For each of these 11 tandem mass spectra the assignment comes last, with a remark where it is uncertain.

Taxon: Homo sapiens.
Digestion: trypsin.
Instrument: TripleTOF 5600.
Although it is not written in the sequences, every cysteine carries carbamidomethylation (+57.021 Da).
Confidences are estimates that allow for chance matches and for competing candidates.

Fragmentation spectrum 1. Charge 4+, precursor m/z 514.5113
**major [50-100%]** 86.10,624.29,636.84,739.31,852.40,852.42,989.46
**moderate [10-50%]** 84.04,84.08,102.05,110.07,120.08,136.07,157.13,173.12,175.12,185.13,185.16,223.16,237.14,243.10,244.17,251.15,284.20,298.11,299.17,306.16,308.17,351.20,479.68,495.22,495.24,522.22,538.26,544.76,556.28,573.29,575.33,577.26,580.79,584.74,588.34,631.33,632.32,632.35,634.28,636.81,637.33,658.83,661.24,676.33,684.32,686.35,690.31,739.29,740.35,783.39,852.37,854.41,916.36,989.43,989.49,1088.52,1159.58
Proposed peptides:
1) ALNQEQVIAVHIDNGFMR - 99%
Calculated mass: 2054.0367 Da
Precursor mass error: -10.0 ppm
Matched intensity: 50%
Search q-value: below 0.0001
Assigned peaks: y1 (175.12), y2 (306.16), y5 (624.29), y6 (739.31), y7 (852.40), y8 (989.46), y8++ (495.24), y9 (1088.52), y9++ (544.76), y10 (1159.58), y11++ (636.84), y12++ (686.35), b2 (185.13), b3 (299.17), b6 (684.32), b7 (783.39), b5-H2O (538.26), a2 (157.13), int. AVH (308.17), immonium E-H2O (84.04), immonium L/I (86.10), immonium E (102.05), immonium H (110.07), immonium F (120.08)

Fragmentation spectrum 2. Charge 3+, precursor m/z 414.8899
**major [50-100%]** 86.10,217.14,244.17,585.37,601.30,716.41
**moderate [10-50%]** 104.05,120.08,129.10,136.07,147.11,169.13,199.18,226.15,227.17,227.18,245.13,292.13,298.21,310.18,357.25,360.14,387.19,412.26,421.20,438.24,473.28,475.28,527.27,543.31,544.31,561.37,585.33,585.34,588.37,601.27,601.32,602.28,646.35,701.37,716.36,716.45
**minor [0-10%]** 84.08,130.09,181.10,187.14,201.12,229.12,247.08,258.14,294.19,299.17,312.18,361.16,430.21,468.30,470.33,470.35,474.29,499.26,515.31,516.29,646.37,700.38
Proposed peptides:
1) LLANMVYQYK - 99%
Calculated mass: 1241.6478 Da
Precursor mass error: +0.0 ppm
Matched intensity: 26%
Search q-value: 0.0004
Assigned peaks: y1 (147.11), y2 (310.18), y3 (438.24), y4 (601.30), y5 (700.38), b3 (298.21), b4 (412.26), y1-NH3 (130.09), y3-NH3 (421.20), a2 (199.18), int. LAN (299.17), int. LANM (430.21), immonium K-NH3 (84.08), immonium L/I (86.10), immonium Y (136.07)

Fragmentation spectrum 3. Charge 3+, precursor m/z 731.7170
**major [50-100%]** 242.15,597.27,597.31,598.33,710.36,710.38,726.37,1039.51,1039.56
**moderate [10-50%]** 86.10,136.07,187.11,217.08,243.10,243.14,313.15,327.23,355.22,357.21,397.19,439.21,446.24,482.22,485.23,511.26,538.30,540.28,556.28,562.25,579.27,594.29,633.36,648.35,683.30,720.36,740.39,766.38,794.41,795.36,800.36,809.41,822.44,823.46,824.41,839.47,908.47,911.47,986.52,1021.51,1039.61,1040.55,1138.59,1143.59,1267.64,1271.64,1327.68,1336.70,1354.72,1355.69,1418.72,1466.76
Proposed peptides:
1) VAALENQISEVSELLGTYEK - 90%
Calculated mass: 2192.1212 Da
Precursor mass error: +3.6 ppm
Matched intensity: 32%
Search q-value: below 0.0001
Assigned peaks: y3 (439.21), y4 (540.28), y6 (710.38), y7 (823.46), y10 (1138.59), y11 (1267.64), b3 (242.15), b7 (726.37), b8 (839.47), y5-H2O (579.27), y9-H2O (1021.51), y9-H2O++ (511.26), b8-NH3 (822.44), b9-H2O (908.47), b14-NH3 (1466.76), immonium L/I (86.10), immonium Y (136.07)

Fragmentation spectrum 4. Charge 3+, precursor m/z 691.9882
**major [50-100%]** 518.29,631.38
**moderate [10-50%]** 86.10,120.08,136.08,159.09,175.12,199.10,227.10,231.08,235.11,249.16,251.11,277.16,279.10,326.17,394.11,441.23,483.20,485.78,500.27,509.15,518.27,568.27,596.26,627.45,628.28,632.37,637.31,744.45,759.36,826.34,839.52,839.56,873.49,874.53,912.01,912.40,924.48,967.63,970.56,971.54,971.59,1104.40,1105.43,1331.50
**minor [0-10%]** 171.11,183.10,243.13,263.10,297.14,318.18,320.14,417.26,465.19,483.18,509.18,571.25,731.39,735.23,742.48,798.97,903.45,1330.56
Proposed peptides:
1) YDFGIYDDDPEIITLER - 90%
Calculated mass: 2072.9579 Da
Precursor mass error: -7.3 ppm
Matched intensity: 40%
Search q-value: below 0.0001
Assigned peaks: y4 (518.29), y5 (631.38), y6 (744.45), y7 (873.49), y8 (970.56), y8++ (485.78), b2 (279.10), b9 (1104.40), y4-H2O (500.27), a2 (251.11), int. FGI (318.18), int. YDDD (509.15), immonium L/I (86.10), immonium F (120.08), immonium Y (136.08)

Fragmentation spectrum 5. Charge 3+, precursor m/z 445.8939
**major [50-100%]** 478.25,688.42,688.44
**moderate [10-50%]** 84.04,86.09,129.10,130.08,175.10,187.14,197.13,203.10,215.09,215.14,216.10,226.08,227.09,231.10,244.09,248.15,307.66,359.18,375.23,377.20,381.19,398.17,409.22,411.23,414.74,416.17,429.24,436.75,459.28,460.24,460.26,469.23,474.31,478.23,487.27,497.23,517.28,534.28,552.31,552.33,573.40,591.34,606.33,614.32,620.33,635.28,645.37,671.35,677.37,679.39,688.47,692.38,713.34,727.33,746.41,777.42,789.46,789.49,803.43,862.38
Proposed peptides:
1) NEATVETLTETK - 90%
Calculated mass: 1334.6565 Da
Precursor mass error: +2.5 ppm
Matched intensity: 25%
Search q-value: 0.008
Assigned peaks: y3 (377.20), y4 (478.25), y5 (591.34), y6 (692.38), b4 (416.17), y1-NH3 (130.08), y4-H2O (460.24), y7-H2O (803.43), b2-H2O (226.08), b4-H2O (398.17), b5-H2O (497.23), b7-H2O (727.33), a2 (216.10), immonium E-H2O (84.04), immonium L/I (86.09)

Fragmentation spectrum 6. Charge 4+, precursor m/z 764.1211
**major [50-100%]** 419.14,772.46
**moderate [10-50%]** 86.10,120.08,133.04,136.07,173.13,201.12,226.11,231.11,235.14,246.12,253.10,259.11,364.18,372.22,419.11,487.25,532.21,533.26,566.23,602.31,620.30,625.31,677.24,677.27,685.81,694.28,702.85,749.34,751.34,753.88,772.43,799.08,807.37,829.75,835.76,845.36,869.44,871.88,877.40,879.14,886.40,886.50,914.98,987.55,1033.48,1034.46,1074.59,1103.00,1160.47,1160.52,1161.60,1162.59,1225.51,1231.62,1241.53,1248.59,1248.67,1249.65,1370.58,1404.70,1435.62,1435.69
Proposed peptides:
1) (pyro)-QFCLQNAQHDPLLTGVSSSTNPFRPQK - 90%
Calculated mass: 3052.4825 Da
Precursor mass error: -8.9 ppm
Matched intensity: 39%
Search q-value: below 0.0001
Assigned peaks: y3 (372.22), y6 (772.46), y7 (886.50), y8 (987.55), y9 (1074.59), y10 (1161.60), y13 (1404.70), y13++ (702.85), y17++ (914.98), y24+++ (879.14), b2 (259.11), b3 (419.14), b7 (845.36), b10 (1225.51), b12 (1435.62), y11-NH3 (1231.62), a2 (231.11), immonium L/I (86.10), immonium F (120.08), immonium C(cam) (133.04)

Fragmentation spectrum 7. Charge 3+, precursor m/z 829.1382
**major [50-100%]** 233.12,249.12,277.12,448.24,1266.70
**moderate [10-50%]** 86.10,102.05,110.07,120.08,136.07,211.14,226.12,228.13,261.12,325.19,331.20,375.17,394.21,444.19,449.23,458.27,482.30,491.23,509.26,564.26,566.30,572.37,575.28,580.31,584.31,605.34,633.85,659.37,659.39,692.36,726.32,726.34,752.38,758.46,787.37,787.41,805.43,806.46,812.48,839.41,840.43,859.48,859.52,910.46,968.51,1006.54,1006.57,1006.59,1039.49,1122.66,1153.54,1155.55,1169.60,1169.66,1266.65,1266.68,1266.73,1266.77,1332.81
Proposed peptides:
1) HKNIFFSPLSLSAALGMVRLGAR - 60%
2) something else - 40%
Assigned peaks: y8 (859.48), y16++ (806.46), b6 (787.41), b6++ (394.21), b11-H2O (1266.68), b11-H2O++ (633.85), b15-NH3++ (805.43), immonium L/I (86.10), immonium H (110.07), immonium F (120.08)

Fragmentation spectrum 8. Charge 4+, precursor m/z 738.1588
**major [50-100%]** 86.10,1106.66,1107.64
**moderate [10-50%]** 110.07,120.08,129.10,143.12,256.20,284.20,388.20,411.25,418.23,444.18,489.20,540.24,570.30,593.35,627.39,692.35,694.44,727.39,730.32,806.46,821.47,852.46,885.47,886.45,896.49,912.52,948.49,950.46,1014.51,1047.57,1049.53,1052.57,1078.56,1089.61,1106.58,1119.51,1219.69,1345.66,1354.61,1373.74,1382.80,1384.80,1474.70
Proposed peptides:
1) LLGLCPGSSLQLVTQYLPLGSLLDHVR - 60%
2) something else - 40%
Assigned peaks: y3 (411.25), y8 (896.49), y10 (1106.66), y12 (1382.80), y14++ (806.46), y16++ (912.52), b3 (284.20), b9 (885.47), y7-H2O (821.47), y10-NH3 (1089.61), a3 (256.20), immonium H (110.07)

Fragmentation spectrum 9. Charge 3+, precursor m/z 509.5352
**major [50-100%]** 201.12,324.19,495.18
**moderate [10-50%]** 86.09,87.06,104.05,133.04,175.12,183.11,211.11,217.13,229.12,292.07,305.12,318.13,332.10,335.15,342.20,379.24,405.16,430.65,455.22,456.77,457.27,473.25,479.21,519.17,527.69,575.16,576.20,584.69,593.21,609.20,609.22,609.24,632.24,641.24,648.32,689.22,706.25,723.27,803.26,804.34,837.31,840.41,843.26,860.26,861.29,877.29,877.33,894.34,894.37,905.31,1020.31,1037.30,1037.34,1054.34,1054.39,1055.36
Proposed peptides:
1) EVLMCGNNNCCR - 99%
Calculated mass: 1525.5894 Da
Precursor mass error: -3.7 ppm
Matched intensity: 56%
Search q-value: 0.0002
Assigned peaks: y1 (175.12), y2 (335.15), y3 (495.18), y4 (609.22), y4++ (305.12), y5 (723.27), y6 (837.31), y7 (894.34), y8++ (527.69), y9++ (593.21), b2 (229.12), b3 (342.20), b4 (473.25), b7 (804.34), y2-NH3 (318.13), y5-NH3 (706.25), y8-NH3 (1037.34), y8-NH3++ (519.17), y9-NH3++ (584.69), y10-NH3++ (641.24), b2-H2O (211.11), b3-H2O (324.19), a2 (201.12), int. LMC (405.16), immonium N (87.06), immonium M (104.05)

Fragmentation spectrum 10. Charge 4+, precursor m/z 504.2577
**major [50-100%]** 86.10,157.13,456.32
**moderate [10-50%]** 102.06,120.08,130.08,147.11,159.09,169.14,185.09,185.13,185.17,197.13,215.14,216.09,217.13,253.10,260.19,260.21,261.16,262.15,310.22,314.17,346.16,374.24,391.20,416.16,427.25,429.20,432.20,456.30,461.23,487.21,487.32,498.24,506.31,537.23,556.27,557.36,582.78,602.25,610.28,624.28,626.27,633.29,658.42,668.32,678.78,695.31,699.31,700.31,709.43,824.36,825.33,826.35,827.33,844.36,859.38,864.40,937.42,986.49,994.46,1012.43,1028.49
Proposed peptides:
1) AIELWYHDPACTTPVLK - 90%
Calculated mass: 2013.0030 Da
Precursor mass error: -0.6 ppm
Matched intensity: 35%
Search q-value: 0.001
Assigned peaks: y1 (147.11), y2 (260.19), y4 (456.32), y5 (557.36), y6 (658.42), b2 (185.13), b3 (314.17), b4 (427.25), b8 (1028.49), y1-NH3 (130.08), a2 (157.13), int. YHD (416.16), int. WYH (487.21), immonium L/I (86.10), immonium W (159.09)

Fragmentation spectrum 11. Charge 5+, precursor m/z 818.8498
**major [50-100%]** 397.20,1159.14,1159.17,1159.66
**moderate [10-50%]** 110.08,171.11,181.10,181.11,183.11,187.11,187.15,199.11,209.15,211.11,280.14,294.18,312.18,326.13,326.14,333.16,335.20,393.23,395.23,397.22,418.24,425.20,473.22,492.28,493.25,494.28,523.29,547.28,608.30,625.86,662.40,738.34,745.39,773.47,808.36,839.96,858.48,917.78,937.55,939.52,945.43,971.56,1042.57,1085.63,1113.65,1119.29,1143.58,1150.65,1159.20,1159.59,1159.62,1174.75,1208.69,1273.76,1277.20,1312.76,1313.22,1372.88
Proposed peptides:
1) (pyro)-QVDVPTLTGAFGILAAHVPTLQVLRPGLVVVHAEDGTTSK - 90%
Calculated mass: 4089.2263 Da
Precursor mass error: -3.3 ppm
Matched intensity: 30%
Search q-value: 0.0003
Assigned peaks: y3 (335.20), y5 (493.25), y6 (608.30), y8 (808.36), y9 (945.43), y9++ (473.22), y11 (1143.58), y18++ (939.52), y22++ (1159.14), y23++ (1208.69), y24++ (1277.20), b2 (211.11), b4 (425.20), y22-NH3++ (1150.65), a2 (183.11), int. AAH (280.14), int. GAFG (333.16)